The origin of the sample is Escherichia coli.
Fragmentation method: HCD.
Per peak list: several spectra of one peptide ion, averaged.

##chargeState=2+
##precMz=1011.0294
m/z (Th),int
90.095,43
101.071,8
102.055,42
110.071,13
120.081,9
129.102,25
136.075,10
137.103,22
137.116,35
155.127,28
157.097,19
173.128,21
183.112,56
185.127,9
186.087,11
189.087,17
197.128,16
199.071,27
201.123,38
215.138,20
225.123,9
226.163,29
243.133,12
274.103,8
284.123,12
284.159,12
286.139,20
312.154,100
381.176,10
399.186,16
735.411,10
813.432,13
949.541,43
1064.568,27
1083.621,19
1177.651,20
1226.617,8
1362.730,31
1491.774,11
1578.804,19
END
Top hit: ISELSEGQIDTLR(+10.01)DEVAK(+8.01)
P(correct): 99%
Alternative assignments: n/a
Explained intensity: 66%
Bonds covered: 10 of 17
Protein: Small ribosomal subunit protein uS13 (rpsM, P0A7S9)
Position in protein: 45-62
Taxon: Escherichia coli
Order taken from the database: I1-S2, E3-L4, G7-Q8, T11-L12, R13-V16
Annotated peaks:
ion	m/z
y1	155.127
y2	226.163
y6	735.411
y8	949.541
y9	1064.568
y10	1177.651
y12	1362.730
y13	1491.774
y14	1578.804
b2	201.123
y1-H2O	137.116
b2-H2O	183.112
b3-H2O	312.154
a2	173.128
int(GQ)	186.087
int(TL-H2O)	197.128
int(TL)	215.138
int(EL-H2O)	225.123
int(EL)	243.133
int(SEG)	274.103
immonium Q	101.071
immonium E	102.055